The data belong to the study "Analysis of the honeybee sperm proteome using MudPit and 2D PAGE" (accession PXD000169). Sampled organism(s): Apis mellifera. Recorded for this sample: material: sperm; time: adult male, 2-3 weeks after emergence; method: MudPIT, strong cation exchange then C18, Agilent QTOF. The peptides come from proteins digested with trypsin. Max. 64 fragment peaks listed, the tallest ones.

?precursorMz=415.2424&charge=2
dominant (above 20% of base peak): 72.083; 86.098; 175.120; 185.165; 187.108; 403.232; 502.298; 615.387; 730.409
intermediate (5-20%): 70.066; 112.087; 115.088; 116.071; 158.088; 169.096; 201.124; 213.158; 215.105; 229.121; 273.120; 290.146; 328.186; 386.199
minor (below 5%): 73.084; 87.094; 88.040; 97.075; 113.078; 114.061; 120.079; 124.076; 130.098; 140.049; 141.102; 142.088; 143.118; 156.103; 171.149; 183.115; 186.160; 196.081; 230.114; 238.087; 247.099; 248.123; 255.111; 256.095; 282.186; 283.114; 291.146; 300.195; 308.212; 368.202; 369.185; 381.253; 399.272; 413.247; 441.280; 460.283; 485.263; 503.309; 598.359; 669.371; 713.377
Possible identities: {"VDLVIDR": "50%", "VDLVLDR": "50%"}
I/L variants: identical fragment masses.
Ion assignments under the best match:
72.083	V immonium
86.098	L/I immonium
88.040	D immonium
112.087	R-NH3 immonium
158.088	y_1-NH3
175.120	y_1
185.165	int LV-CO
187.108	a_2
201.124	int DL-CO
213.158	int LV
215.105	b_2
229.121	int DL
273.120	y_2-NH3
290.146	y_2
291.146	y_2 iso1
300.195	a_3
328.186	b_3
386.199	y_3-NH3
403.232	y_3
485.263	y_4-NH3
502.298	y_4
503.309	y_4 iso1
598.359	y_5-NH3
615.387	y_5
713.377	y_6-NH3
730.409	y_6